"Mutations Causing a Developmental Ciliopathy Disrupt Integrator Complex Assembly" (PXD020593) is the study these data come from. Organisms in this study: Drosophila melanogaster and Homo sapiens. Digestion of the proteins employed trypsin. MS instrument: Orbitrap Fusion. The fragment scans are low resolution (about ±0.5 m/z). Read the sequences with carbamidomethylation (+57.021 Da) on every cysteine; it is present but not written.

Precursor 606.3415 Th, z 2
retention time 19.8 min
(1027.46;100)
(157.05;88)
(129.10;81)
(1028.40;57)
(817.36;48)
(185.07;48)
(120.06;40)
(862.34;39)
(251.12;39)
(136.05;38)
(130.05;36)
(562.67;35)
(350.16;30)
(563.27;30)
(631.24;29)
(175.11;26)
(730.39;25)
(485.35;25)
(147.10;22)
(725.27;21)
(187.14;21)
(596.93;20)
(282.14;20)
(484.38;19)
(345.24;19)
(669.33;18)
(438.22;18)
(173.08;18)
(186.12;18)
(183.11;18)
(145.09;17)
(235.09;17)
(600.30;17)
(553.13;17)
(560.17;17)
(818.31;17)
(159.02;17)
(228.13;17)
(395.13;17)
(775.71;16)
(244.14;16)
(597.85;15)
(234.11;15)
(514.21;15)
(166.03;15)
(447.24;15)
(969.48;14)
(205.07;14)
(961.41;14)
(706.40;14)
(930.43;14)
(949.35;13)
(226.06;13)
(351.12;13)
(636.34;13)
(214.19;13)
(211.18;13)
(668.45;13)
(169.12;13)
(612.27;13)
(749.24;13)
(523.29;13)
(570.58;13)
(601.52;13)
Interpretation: SPPLSVALSGQR, confident, 99%
Mods: none | Elemental formula: C52H90N16O17 | Calculated mass: 1210.6670 Da | Matched intensity: 36% | Bonds covered: 9 of 11 | Neutral mass: 1210.668 Da | Order not fixed by the main ion series: S9-Q11
Assignments:
157.05 a2
175.11 y1
185.07 b2
282.14 b3
395.13 b4
447.24 y4
560.17 y5
562.67 y11^2
631.24 y6
730.39 y7
817.36 y8
818.31 y8 M+1
930.43 y9
1027.46 y10
1028.40 y10 M+1